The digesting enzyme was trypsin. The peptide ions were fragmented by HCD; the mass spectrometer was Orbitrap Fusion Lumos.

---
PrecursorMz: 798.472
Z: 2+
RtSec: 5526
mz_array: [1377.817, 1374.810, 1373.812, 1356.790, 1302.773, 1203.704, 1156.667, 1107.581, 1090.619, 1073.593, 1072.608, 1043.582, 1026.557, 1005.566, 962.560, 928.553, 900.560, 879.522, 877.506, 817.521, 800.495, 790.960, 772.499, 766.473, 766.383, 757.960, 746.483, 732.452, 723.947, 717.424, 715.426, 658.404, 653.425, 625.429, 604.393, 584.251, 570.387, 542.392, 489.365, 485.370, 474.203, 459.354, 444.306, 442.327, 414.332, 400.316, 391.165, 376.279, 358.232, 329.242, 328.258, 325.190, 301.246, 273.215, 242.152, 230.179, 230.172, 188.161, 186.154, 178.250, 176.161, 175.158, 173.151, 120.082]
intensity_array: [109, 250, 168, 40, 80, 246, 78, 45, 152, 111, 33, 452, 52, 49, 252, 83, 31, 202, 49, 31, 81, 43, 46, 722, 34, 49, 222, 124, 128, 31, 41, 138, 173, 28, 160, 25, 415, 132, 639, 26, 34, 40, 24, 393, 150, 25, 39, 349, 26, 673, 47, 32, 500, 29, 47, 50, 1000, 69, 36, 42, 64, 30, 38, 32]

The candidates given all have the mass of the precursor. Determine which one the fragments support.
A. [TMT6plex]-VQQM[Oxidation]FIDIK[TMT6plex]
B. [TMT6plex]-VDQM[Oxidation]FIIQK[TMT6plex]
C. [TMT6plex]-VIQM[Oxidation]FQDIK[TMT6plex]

Option C, [TMT6plex]-VIQM[Oxidation]FQDIK[TMT6plex]. Matches (b and y ions) = 5 for A, 2 for B and 11 for C.

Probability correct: 99%
Peak assignments: 120.082 immonium F; 230.172 cleaved tag; 242.152 IQ internal; 301.246 a1; 329.242 b1; 376.279 y1; 391.165 FQD internal; 414.332 a2; 442.327 b2; 489.365 y2; 542.392 a3; 570.387 b3; 604.393 y3; 653.425 b4-CH4SO; 715.426 y4-NH3; 717.424 b4; 732.452 y4; 766.473 precursor-CH4SO 2+; 800.495 b5-CH4SO; 879.522 y5; 928.553 b6-CH4SO; 962.560 y6-CH4SO; 1026.557 y6; 1043.582 b7-CH4SO; 1090.619 y7-CH4SO; 1107.581 b7; 1156.667 b8-CH4SO; 1203.704 y8-CH4SO